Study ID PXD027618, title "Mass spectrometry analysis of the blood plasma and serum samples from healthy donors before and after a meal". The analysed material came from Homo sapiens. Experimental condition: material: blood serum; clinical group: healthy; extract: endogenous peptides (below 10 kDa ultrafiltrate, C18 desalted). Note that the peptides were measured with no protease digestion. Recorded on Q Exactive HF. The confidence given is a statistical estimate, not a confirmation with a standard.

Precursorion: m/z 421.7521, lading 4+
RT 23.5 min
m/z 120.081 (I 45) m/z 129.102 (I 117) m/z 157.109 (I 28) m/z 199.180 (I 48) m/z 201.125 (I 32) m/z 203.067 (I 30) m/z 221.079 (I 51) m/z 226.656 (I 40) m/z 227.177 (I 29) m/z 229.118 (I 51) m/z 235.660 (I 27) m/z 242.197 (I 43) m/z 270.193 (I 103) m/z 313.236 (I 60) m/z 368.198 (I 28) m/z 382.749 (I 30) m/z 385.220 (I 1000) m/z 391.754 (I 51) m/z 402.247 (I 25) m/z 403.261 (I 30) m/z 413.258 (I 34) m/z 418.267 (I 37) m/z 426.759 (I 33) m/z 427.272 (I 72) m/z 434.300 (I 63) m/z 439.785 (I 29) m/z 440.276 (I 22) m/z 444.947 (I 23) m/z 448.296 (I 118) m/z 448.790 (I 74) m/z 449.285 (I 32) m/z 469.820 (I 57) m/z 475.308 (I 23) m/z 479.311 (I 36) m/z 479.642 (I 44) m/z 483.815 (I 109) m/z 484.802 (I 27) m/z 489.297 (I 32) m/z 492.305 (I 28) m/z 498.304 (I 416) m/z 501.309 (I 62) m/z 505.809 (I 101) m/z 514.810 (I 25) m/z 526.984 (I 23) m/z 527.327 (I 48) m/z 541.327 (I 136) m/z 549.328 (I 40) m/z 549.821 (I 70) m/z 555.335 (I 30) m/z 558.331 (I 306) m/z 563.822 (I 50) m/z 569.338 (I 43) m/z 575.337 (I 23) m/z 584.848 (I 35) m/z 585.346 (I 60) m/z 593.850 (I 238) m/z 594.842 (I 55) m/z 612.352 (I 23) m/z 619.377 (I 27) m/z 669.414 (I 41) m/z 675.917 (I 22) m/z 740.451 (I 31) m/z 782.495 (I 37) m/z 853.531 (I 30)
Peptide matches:
- RIDIANARAKKLIDS [99%]
Mods: none
Formula: C72H130N24O22
Monoisotopic mass: 1682.9792 Da
Backbone bonds with an ion: 10 of 14
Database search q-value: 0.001
Identified fragments: 385.220 b3, 498.304 b4, 558.331 y10²⁺, 593.850 y11²⁺, 270.193 b2, 549.821 y10-NH3²⁺, 501.309 y9²⁺, 585.346 y11-NH3²⁺, 221.079 y2, 229.118 ID internal, 199.180 LI-CO internal, 242.197 a2, 569.338 b5, 549.328 y10-H2O²⁺, 584.848 y11-H2O²⁺, 413.258 b11³⁺, 201.125 ID-CO internal, 203.067 y2-H2O, 555.335 b10²⁺, 227.177 LI internal, 368.198 b3-NH3, 492.305 y9-H2O²⁺, 619.377 b11²⁺, 526.984 b14³⁺, 575.337 y5, 675.917 b12²⁺